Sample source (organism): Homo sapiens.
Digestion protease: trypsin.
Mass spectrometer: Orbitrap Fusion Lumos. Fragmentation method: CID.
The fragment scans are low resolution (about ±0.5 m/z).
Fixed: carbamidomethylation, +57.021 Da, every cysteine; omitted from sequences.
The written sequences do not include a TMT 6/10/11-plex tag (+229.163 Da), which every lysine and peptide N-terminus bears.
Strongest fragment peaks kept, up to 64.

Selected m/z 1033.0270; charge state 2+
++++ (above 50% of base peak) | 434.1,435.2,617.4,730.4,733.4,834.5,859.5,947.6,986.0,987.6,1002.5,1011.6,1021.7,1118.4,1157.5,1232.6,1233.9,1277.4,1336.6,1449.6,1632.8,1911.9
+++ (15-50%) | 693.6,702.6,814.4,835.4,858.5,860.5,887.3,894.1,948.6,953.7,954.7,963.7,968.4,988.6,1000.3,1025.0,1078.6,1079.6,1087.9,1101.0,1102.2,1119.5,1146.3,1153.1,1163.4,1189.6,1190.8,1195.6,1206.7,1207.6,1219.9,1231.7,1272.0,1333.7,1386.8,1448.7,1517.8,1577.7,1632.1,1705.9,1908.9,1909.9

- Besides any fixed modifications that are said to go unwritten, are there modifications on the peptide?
  No modification to report.

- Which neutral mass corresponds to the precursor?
  A neutral mass of 2064.039 Da follows from (m/z − 1.00728) × 2.

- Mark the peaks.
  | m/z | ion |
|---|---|
| 434.1 | y3 |
| 617.4 | b3 |
| 702.6 | a4 |
| 730.4 | b4 |
| 733.4 | y6 |
| 834.5 | y7 |
| 835.4 | y7 iso1 |
| 859.5 | b5 |
| 860.5 | b5 iso1 |
| 947.6 | y8 |
| 948.6 | y8 iso1 |
| 987.6 | b6 |
| 988.6 | b6 iso1 |
| 1078.6 | y9 |
| 1079.6 | y9 iso1 |
| 1189.6 | y10-NH3 |
| 1206.7 | y10 |
| 1231.7 | b8 |
| 1448.7 | y12 |

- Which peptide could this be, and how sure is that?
  1) MQQLEQMLTALDQMR | high, 99%

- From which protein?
  Signal transducer and activator of transcription 3 (STAT3, P40763), residues 200 to 214.

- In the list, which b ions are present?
  b3, b4, b5, b6 and b8.

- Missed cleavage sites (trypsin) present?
  The peptide contains none.